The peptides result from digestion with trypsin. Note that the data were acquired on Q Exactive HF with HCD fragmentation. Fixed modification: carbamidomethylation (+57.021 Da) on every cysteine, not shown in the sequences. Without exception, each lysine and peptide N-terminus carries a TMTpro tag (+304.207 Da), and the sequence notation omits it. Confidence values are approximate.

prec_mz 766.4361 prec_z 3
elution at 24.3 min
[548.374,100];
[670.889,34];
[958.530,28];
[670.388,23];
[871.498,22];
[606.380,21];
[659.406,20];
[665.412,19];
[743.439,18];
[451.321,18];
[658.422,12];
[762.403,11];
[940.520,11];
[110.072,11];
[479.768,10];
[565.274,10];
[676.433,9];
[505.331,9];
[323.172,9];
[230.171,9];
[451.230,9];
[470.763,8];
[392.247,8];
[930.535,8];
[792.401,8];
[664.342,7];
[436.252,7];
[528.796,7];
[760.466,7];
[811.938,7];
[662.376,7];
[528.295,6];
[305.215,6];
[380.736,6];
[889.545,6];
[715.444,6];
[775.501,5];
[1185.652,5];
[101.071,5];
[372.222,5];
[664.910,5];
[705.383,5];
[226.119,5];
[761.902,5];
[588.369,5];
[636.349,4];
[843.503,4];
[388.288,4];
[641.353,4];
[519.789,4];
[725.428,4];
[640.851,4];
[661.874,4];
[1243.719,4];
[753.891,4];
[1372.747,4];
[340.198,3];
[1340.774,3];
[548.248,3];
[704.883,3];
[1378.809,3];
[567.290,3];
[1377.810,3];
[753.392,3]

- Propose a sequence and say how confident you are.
  1) SLTHQSPPQQNVQPK (prob. 99%)

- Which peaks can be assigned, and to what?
  101.071 → Q immonium
110.072 → H immonium
226.119 → internal-PQ
305.215 → cleaved tag
323.172 → internal-PPQ
372.222 → b4++
392.247 → b1
436.252 → b5++
451.230 → internal-PPQQ
451.321 → y1
470.763 → b6-H2O++
479.768 → b6++
505.331 → b2
528.295 → b7++
528.796 → b7++ isotope
548.374 → y2
565.274 → internal-PPQQN
567.290 → internal-PQQNV
588.369 → b3-H2O
606.380 → b3
640.851 → b9++
641.353 → b9++ isotope
658.422 → y3-H2O
659.406 → y3-NH3
661.874 → y9-NH3++
664.342 → internal-PPQQNV
670.388 → y9++
670.889 → y9++ isotope
676.433 → y3
704.883 → b10++
705.383 → b10++ isotope
715.444 → a4
725.428 → b4-H2O
743.439 → b4
753.392 → b11-NH3++
753.891 → b11-NH3++ isotope
761.902 → b11++
775.501 → y4
843.503 → a5
871.498 → b5
889.545 → y5
930.535 → a6
940.520 → b6-H2O
958.530 → b6

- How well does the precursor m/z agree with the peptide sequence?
  The calculated m/z equals 766.4334; accordingly, the error equals +3.5 ppm.

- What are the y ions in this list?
  y1, y2, y3, y4, y5 and y9.